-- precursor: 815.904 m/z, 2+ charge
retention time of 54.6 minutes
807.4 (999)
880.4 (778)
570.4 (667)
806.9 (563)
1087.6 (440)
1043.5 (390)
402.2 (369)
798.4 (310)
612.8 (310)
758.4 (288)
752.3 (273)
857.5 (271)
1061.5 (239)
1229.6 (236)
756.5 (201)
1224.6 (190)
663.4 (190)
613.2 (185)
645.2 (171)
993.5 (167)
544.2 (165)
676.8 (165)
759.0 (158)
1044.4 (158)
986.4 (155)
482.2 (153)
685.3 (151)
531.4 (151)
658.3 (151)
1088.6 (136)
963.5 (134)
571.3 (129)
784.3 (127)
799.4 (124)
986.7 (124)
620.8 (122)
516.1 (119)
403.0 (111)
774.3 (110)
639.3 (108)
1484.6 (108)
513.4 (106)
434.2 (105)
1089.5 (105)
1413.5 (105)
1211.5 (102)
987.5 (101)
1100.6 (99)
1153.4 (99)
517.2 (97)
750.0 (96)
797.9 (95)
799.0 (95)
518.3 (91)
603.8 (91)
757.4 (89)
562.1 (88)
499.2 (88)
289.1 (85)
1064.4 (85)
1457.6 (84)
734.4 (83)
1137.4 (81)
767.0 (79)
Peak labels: y3 = 289.1; y4 = 402.2; y4 isotope = 403.0; a5 = 516.1; b5 = 544.2; y6 = 570.4; y6 isotope = 571.3; y12++ = 612.8; b6 = 645.2; y14++ = 676.8; y8 = 756.5; y8 isotope = 757.4; y15++ = 758.4; b7 = 774.3; prec-H2O++ = 806.9; y9 = 857.5; y10 = 986.4; b10-H2O = 1043.5; b10-H2O isotope = 1044.4; b10 = 1061.5; y11 = 1087.6; y11 isotope = 1088.6; b12-H2O = 1211.5; y12 = 1224.6; b12 = 1229.6; b15 = 1484.6
Best candidate: DYGAHTETSVPALAAK - secure, 99%
Theoretical neutral mass: 1629.7999 Da
Share of listed intensity explained: 49%
Bonds covered: 11 of 15
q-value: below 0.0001
Source protein: NAD(P) transhydrogenase, mitochondrial (AB1Y20_001722, A0AB34K939)
Taxon: Prymnesium parvum
Observed mass: 1629.793 Da
Order taken from the database: G3-A4, S9-V10, P11-A12

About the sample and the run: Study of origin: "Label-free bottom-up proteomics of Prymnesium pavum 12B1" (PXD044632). Sample source (organism): Prymnesium parvum. Sample conditions: strain: 12B1; material: lyophilized cell pellet; extract: tryptic peptides (urea/SDS lysate). Peptides were generated by digestion with trypsin. Acquisition details: instrument Orbitrap Fusion, fragmentation CID. Fragments were measured at unit resolution, so match them within 0.5 m/z.